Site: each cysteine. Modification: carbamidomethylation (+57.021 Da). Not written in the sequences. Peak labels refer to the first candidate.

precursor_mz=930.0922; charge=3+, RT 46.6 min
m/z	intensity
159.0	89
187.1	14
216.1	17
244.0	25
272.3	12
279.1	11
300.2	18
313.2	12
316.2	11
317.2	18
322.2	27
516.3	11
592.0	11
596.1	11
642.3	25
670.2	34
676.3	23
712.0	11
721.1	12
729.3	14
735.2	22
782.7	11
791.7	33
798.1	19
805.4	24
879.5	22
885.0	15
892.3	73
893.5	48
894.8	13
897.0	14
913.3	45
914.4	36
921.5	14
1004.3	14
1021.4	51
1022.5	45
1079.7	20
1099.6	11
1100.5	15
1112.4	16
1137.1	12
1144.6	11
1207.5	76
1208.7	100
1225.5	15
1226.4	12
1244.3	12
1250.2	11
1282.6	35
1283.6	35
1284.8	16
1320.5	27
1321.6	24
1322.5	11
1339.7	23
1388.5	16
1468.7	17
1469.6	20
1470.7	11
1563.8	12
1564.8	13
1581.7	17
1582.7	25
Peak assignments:
- y(3), 317.2
- y(5), 516.3
- y(6), 676.3
- y(7), 805.4
- y(8), 892.3
- y(9), 1021.4
- y(10), 1207.5
- y(11), 1320.5
- b(3), 322.2
- b(8), 913.3
- b(11), 1225.5
- b(12), 1282.6
- b(12)^2, 642.3
- b(13), 1468.7
- b(13)^2, 735.2
- b(14), 1581.7
- b(14)^2, 791.7
- b(19)^2, 1137.1
- y(3)-NH3, 300.2
- immonium W, 159.0
- y(8) iso1, 893.5
- b(11) iso1, 1226.4
- b(12) iso1, 1283.6
- b(13) iso1, 1469.6
Best hit: LAHPSYEDPSQGWLWESECAQAVK
How sure: 0.99
Alternatives: -
Chemical formula: C124H178N32O40S; Calculated mass: 2787.2599 Da; Explained intensity: 51%; Bonds covered: 12 of 23; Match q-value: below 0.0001; Species: Homo sapiens; Measured neutral mass: 2787.255 Da; Residues the ladder does not order: L1-H3, P4-D8, P9-Q11, A20-Q21, A22-K24

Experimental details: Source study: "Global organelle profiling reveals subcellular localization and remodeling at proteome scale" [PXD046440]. Species in the dataset: Homo sapiens and Human coronavirus OC43. Recorded for this sample: strain: HEK293; material: cells. Enzymatic digestion was performed using trypsin. Data were collected with HCD fragmentation on Orbitrap Fusion Lumos. Low-resolution MS/MS; allow 0.5 m/z on fragment masses.